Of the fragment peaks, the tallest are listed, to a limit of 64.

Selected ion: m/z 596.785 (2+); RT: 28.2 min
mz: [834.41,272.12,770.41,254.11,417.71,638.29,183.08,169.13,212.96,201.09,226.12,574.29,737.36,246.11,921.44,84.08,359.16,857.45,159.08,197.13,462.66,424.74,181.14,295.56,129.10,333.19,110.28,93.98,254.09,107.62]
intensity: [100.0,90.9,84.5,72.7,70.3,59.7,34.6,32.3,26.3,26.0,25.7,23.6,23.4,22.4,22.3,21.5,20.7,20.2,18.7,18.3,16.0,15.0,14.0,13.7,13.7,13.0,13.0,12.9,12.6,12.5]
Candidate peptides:
- [Acetyl]-ASASPVATM[Oxidation]SGR, good, 90%
PTMs: acetylation on the N-terminus and oxidation on M9
Formula: C47H81N15O19S
Theoretical neutral mass: 1191.5554 Da
Backbone bonds with an ion: 5 of 11
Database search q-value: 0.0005
Protein match: 5'-deoxynucleotidase HDDC2 (HDDC2, Q0P565)
Location: 2-13
Precursor neutral mass: 1191.555 Da
Stretches of unproven order: A1-S2, A7-R12
Peak assignments:
159.08  int SA
169.13  int PV-CO
183.08  b2-H2O
197.13  int PV
201.09  b2
246.11  int SAS
254.11  b3-H2O
272.12  b3
359.16  b4
417.71  y8^2
574.29  y6-CH4SO
638.29  y6
737.36  y7
770.41  y8-CH4SO
834.41  y8
857.45  y9-CH4SO
921.44  y9

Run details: The sample analysed here came from Bos taurus. Experimental condition: strain: German Holstein; material: kidney cortex and medulla; medium: total mixed ration, 15% crude protein. The digestion used trypsin. Spectra from Q Exactive HF.